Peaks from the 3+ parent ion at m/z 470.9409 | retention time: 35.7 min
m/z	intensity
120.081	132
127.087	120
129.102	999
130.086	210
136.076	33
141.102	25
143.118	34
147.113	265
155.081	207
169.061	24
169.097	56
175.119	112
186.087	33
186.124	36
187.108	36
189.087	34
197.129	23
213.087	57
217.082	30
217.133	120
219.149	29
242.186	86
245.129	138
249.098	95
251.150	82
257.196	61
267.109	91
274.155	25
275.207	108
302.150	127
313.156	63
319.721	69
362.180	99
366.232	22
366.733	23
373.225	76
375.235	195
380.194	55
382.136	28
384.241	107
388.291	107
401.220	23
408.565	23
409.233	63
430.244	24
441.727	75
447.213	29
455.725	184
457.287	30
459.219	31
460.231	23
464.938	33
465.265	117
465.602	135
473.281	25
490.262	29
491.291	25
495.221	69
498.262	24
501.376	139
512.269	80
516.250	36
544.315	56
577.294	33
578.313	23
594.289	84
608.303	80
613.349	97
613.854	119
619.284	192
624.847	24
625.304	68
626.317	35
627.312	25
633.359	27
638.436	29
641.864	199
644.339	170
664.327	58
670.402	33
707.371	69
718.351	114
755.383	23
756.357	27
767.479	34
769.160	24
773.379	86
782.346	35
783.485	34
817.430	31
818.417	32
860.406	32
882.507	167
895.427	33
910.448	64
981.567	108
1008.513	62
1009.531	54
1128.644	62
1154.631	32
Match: KGPFVDEHLLKK [0.99]
Monoisotopic mass: 1409.8031 Da; Matched intensity: 60%; Measured neutral mass: 1409.801 Da
Marked peaks: y1-H2O = 129.102, y1 = 147.113, y1-NH3 = 130.086, y11^2 = 641.864, y6-H2O^2 = 375.235, b8^2 = 455.725, b6 = 644.339, y7 = 882.507, y4 = 501.376, parent-NH3^3 13C = 465.602, F immonium = 120.081, internal GPF = 302.150, y10^2 13C = 613.854, parent-NH3^3 = 465.265, y2 = 275.207, y8 = 981.567, y3 = 388.291, y6^2 = 384.241, internal EHL-H2O = 362.180, y10^2 = 613.349, b7 = 773.379, b9^2 = 512.269, y5^2 = 319.721, internal DEHL = 495.221, b8 = 910.448, y10^3 = 409.233, y9 = 1128.644, y2-H2O = 257.196, b2-NH3 = 169.097, internal EHL = 380.194, b2 = 186.124, y6 = 767.479, parent-H2O^3 = 464.938, internal PFVD = 459.219, b8-NH3^2 = 447.213, y5 = 638.436, internal DEH = 382.136, b7-NH3 = 756.357, b6-NH3 = 627.312, y8^2 = 491.291, b4 = 430.244, b7-H2O = 755.383, internal GPFV = 401.220

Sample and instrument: Material from Mycobacterium tuberculosis TBR27 was analysed. Recorded for this sample: material: inner membrane domain fraction; medium: Middlebrook 7H9 with OADC. The protease used was trypsin. Instrument for these spectra: Q Exactive.